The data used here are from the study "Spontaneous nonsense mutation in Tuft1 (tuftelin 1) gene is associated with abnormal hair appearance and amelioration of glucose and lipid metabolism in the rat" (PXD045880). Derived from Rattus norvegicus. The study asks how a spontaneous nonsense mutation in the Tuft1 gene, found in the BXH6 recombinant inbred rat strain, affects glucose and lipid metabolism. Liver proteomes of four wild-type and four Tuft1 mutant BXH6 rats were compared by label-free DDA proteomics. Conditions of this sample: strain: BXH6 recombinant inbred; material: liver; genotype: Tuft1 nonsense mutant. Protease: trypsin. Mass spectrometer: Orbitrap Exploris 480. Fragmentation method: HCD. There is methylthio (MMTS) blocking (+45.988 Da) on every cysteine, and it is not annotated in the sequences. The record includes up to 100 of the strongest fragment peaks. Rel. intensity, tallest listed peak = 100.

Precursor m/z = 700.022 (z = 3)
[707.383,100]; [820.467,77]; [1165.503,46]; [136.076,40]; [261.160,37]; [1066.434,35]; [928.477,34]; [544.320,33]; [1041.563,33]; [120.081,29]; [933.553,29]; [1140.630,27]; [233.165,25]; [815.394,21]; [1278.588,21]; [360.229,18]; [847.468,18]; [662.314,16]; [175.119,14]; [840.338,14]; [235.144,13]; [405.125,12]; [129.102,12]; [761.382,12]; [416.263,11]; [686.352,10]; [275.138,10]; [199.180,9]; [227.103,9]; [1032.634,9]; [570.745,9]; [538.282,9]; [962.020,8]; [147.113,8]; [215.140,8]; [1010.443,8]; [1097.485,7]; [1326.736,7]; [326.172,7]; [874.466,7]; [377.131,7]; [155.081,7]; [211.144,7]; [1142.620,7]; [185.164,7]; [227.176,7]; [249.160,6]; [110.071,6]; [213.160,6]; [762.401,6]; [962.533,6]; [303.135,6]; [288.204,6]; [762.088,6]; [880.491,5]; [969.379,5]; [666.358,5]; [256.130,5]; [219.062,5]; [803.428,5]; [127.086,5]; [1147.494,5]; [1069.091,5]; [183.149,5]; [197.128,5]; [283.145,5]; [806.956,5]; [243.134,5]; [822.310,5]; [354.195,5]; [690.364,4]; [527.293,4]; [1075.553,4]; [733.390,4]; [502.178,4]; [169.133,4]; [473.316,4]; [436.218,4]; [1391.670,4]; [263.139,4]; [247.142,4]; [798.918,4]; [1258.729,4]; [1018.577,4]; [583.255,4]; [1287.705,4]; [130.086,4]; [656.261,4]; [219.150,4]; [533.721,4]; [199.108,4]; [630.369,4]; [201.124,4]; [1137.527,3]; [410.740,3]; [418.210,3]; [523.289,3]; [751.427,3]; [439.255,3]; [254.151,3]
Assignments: y1 +R at 175.12 | y2 +L at 288.20 | y3 +Q at 416.26 | y4 +Q at 544.32 | y5 +Y at 707.38 | y5(2+) at 354.20 | y6 +I at 820.47 | y6(2+) at 410.74 | y7 +I at 933.55 | y10 +PEV at 1258.73 | y15(2+) at 847.47 | b3 +TGP at 256.13 | b4 +C at 405.13 | b5 +P at 502.18 | b9 at 840.34 | b11 +PE at 1066.43 | b12 +V at 1165.50 | b13 +I at 1278.59 | b14 +I at 1391.67 | y4-NH3 at 527.29 | y5-NH3 at 690.36 | b12-H2O at 1147.49 | a4 at 377.13 | GP-CO internal at 127.09 | GP internal at 155.08 | VI-CO internal at 185.16 | PE-CO internal at 199.11 | II-CO internal at 199.18 | VI internal at 213.16 | PE internal at 227.10 | II internal at 227.18 | PEV internal at 326.17 | PPGPS internal at 436.22 | PEVI internal at 439.26 | immonium Y at 136.08
Possible peptides:
#1 TGPCPPGPSPEVIIYQQLR, probability 0.99
Modifications: only the fixed ones
Precursor neutral mass: 2097.044 Da
Residues the ladder does not order: T1-P3, P6-S9, P10-E11
Likely co-fragmented peptide: LFVLLEYNYVK (2+, m/z 700.90): y1 at 147.11 | b2 at 261.16 | b3 at 360.23 | b4 at 473.32 | y4 at 523.29 | y5 at 686.35 | y6 at 815.39 | y7 at 928.48 | y8 at 1041.56 | y9 at 1140.63 | y10 at 1287.71